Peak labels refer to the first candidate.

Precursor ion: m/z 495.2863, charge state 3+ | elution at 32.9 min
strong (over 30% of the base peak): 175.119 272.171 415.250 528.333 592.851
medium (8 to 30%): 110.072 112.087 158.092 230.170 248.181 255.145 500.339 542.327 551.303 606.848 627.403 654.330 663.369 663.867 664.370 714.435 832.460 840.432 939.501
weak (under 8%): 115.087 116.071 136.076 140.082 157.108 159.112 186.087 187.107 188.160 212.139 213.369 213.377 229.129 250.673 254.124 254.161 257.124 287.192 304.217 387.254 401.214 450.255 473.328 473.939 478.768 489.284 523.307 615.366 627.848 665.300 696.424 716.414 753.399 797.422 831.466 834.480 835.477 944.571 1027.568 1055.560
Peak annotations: Imm-R-NH3 (112.087); y1-H2O (157.108); y1-NH3 (158.092); internal VS-CO (159.112); y1 (175.119); internal VS (187.107); intact tag (230.170); y2-H2O (254.161); y2-NH3 (255.145); y2 (272.171); b1 (287.192); a2 (387.254); y3 (401.214); b2 (415.250); y8^2+ (478.768); precursor-H2O^3+ (489.284); a3 (500.339); b3 (528.333); b8^2+ (542.327); b9^2+ (606.848); b4 (627.403); y5-NH3 (654.330); b5-H2O (696.424); b5 (714.435); y6-NH3 (753.399); y7-NH3 (840.432); y8-NH3 (939.501)
Leading candidate: [+229.1629]-GQIVSVNREPR
Chance of being right: 99%
Elemental formula: C60[13C]4H111N20[15N]O19
Matched intensity: 66%
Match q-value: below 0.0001
Observed mass: 1482.837 Da
Residues the ladder does not order: V6-R8

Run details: The sample derives from Equus caballus. The study asks which molecular changes drive myofibrillar myopathy (MFM) in Warmblood horses. Gluteus medius biopsies from 5 MFM and 4 control Warmblood horses were profiled by TMT10 quantitative proteomics alongside a separate mRNA-seq dataset. The proteins had been digested by trypsin. Source instrument: Q Exactive HF.